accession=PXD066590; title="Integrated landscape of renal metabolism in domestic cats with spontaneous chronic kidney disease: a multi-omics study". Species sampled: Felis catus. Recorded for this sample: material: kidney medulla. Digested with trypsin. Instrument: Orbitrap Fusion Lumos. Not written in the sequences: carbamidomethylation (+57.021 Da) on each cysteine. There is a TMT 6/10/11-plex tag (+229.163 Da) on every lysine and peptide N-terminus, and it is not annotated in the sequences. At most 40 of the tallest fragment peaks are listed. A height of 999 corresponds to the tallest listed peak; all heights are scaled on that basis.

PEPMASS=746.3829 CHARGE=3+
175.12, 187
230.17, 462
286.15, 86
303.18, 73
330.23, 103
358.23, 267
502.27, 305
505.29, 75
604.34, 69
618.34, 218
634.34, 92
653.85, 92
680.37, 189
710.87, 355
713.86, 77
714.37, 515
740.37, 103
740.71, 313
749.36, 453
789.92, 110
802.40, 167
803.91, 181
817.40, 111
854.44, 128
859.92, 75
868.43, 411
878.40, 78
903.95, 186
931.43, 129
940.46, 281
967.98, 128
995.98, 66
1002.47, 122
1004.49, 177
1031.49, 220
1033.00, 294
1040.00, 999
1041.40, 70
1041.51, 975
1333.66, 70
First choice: QFEDEKANWEAQQR (confidence 99%)
Mods: only the fixed ones
Elemental formula: C92[13C]8H151N25[15N]2O31
Calculated monoisotopic mass: 2236.1278 Da
Mass error: -0.4 ppm
Share of listed intensity explained: 58%
Bonds covered: 13 of 13
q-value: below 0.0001
Organism: Felis catus
Identified fragments: y1 175.12; cleaved tag 230.17; y2-NH3 286.15; y2 303.18; a1 330.23; b1 358.23; y4 502.27; b2 505.29; b6++ 618.34; b3 634.34; b7++ 653.85; y9++ 680.37; b8++ 710.87; parent-H2O+++ 740.37; parent-NH3+++ 740.71; b4 749.36; y11++ 802.40; b9++ 803.91; y6 817.40; b10-NH3++ 859.92; b10++ 868.43; b5 878.40; b11++ 903.95; y7 931.43; y13++ 940.46; b12++ 967.98; y8 1002.47